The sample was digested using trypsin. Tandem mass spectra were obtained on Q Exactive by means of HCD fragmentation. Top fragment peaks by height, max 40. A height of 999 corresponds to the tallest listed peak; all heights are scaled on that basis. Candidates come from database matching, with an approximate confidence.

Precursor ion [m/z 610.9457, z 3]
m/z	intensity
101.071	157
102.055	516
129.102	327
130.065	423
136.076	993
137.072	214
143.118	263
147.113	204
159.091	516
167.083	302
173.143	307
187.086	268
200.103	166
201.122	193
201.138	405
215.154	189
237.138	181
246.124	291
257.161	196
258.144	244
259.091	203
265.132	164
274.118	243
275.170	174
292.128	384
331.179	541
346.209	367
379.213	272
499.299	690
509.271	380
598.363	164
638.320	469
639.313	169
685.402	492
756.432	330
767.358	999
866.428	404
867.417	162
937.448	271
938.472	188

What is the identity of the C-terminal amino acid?
K, lysine.

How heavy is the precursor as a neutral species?
1829.815 Da, the result of (m/z minus 1.00728) times 3.

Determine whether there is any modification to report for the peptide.
Nope.

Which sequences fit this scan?
1. YQSEWEAAVEEYAQK	0.99

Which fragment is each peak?
101.071: imm(Q), 102.055: imm(E), 129.102: y(1)-18, 136.076: imm(Y), 147.113: y(1), 159.091: imm(W), 200.103: int. AQ, 257.161: y(2)-18, 258.144: y(2)-17, 259.091: int. EE, 274.118: b(2)-18, 275.170: y(2), 292.128: b(2), 346.209: y(3), 509.271: y(4), 638.320: y(5), 767.358: y(6), 866.428: y(7), 937.448: y(8)

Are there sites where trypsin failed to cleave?
None present.

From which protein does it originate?
transketolase (LOC112287251, A0A2K1JYG0), residues 389 to 403 (shared; other genes: 1).

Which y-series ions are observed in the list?
y1, y2, y3, y4, y5, y6, y7 and y8.